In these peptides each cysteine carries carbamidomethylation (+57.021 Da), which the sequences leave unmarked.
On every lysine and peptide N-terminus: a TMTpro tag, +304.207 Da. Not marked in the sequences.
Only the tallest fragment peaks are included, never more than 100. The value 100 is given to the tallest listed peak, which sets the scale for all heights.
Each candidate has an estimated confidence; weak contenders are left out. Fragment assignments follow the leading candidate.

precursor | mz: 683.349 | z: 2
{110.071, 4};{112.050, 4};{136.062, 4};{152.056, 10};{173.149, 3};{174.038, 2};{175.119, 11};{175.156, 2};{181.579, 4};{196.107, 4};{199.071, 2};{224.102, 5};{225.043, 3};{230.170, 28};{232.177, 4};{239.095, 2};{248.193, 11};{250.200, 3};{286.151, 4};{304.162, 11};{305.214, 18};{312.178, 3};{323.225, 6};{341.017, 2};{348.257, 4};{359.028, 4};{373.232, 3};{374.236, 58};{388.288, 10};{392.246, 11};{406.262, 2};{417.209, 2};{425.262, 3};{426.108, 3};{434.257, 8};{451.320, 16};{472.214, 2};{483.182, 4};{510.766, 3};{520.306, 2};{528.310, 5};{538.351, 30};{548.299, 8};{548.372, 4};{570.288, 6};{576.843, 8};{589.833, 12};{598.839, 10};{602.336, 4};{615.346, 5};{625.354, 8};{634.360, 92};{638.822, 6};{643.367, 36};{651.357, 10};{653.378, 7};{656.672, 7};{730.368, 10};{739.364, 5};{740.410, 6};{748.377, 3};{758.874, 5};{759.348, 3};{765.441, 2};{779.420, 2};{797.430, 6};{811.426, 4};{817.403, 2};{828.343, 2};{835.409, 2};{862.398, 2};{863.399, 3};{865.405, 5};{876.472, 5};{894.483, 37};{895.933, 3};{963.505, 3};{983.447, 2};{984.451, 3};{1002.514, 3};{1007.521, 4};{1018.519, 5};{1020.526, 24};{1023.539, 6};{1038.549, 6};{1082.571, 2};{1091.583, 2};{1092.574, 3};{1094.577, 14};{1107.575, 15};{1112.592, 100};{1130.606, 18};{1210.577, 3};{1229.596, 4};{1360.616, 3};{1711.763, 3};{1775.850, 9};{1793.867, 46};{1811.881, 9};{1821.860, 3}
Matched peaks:
* 451.320 = y1 +K
* 538.351 = y2 +S
* 740.410 = y4 +DS
* 797.430 = y5 +G
* 894.483 = y6 +P
* 472.214 = b1 +S[Phospho]
* 828.343 = b5
* 779.420 = y5-H2O
* 876.472 = y6-H2O
* 528.310 = b3-H3PO4
* 730.368 = b5-H3PO4
* 817.403 = b6-H3PO4
* 634.360 = p-H3PO4²⁺
* 305.214 = tag ion
Call: S[Phospho]PGDSSK
P(correct): 60%
Other candidates: S[Phospho]PGSDSK, probability 40%
Two adjacent residues could be the other way round.

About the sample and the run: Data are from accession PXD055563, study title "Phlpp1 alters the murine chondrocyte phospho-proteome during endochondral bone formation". The sample is from Mus musculus. Experimental condition: material: chondrocytes; extract: phosphopeptide enriched (Fe-NTA); fraction: 03. The digest was prepared with trypsin. Spectra were acquired on Orbitrap Fusion Lumos.